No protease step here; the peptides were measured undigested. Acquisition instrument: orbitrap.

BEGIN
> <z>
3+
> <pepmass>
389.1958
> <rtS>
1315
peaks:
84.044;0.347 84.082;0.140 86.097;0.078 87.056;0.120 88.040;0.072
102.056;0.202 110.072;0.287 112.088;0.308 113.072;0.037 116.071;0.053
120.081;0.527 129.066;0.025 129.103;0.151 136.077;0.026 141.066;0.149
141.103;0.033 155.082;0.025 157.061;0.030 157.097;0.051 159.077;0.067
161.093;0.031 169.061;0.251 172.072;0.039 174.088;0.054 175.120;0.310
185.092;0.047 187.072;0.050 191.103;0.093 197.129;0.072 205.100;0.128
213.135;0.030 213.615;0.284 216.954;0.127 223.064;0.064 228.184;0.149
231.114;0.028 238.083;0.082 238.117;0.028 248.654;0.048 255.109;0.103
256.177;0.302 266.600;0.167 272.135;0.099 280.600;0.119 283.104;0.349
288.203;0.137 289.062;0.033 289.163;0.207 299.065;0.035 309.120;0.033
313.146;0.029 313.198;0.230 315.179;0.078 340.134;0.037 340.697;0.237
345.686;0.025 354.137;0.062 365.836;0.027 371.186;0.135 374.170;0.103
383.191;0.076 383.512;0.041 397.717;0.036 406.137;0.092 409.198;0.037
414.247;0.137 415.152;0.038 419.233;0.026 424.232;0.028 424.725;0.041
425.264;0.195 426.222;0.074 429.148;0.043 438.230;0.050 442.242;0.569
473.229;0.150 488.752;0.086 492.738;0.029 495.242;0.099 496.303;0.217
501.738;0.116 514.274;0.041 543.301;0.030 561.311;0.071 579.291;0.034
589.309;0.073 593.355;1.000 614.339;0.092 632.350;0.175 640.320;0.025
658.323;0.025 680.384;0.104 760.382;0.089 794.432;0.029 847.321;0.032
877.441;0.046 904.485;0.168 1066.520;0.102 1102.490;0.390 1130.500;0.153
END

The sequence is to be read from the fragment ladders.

Neutral precursor mass: 1164.566 Da, from m/z 389.1958 at charge 3+.

y ions: C-terminus first, starting mass water plus a proton (19.018):
y1 175.120: +156.102 = R
y2 288.203: +113.083 = L/I
y3 425.264: +137.061 = H
y4 496.303: +71.039 = A
y5 593.355: +97.052 = P
y6 680.384: +87.029 = S
y7 794.432: +114.048 = N
Difference between MH+ and the last y ion: 371.14 = a gap that this step does not resolve

These steps get as far as {371.14}NSPAHLR, leaving the gaps open. L = Leu or Ile.

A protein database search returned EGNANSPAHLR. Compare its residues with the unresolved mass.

371.14 = EGNA (calculated 371.144)
Whole peptide: calculated 1164.564 Da, measured 1164.566.

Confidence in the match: firm, 99%
Fragment annotation:
175.12,y1
288.20,y2
425.26,y3
213.14,y3^2+
496.30,y4
248.65,y4^2+
593.36,y5
680.38,y6
340.70,y6^2+
794.43,y7
397.72,y7^2+
289.16,y8^3+
187.07,b2
424.23,y8-H2O^2+
424.73,y8-NH3^2+
169.06,b2-H2O
283.10,b3-H2O
102.06,a1
159.08,a2
383.19,parent-H2O^3+
84.04,imm. E-H2O
86.10,imm. L/I
87.06,imm. N
110.07,imm. H
112.09,imm. R-NH3